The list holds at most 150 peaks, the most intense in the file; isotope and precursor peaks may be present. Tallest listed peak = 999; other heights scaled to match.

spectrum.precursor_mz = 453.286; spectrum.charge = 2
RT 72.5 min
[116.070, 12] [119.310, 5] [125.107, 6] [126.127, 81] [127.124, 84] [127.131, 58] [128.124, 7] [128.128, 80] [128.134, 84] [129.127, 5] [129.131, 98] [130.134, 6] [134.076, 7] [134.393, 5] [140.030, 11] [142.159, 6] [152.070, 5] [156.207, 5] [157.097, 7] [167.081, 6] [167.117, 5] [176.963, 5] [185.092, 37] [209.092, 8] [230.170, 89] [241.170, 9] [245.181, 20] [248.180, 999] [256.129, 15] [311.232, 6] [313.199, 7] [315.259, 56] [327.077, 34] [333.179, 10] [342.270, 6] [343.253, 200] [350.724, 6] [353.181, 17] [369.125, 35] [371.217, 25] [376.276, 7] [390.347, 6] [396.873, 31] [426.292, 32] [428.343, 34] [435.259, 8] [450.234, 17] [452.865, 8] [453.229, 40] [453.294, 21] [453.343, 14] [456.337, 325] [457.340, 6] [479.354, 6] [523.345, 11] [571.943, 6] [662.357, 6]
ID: [TMT6plex]-LLPPAS[Dehydrated]P [30%] or [TMT6plex]-LIPPAS[Dehydrated]P [30%] or [TMT6plex]-ILPPAS[Dehydrated]P [30%]
These differ only by I and L, which have the same mass.
Observed mass: 904.557 Da
Interpreted peaks for the first candidate: b_2 = 456.337, b_1 = 343.253, reporter ion = 129.131, intact tag = 230.170, reporter ion = 128.134, reporter ion = 127.124, reporter ion = 126.127, reporter ion = 128.128, reporter ion = 127.131, a_1 = 315.259, y_2 = 185.092, a_2 = 428.343, y_4 = 353.181, y_5 = 450.234, y_3 = 256.129, y_1 = 116.070, reporter ion = 128.124, b_2+i = 457.340, y_2-H2O = 167.081, reporter ion = 130.134, reporter ion = 129.127

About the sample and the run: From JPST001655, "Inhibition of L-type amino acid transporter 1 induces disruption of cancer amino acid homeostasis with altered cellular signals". Sample species: Homo sapiens. Recorded for this sample: material: biliary tract cancer cells; strain: KKU-100; time: 15 min; extract: Fe(III)-IMAC phosphopeptide enrichment. Proteolysis was carried out with trypsin. MS instrument: Q Exactive.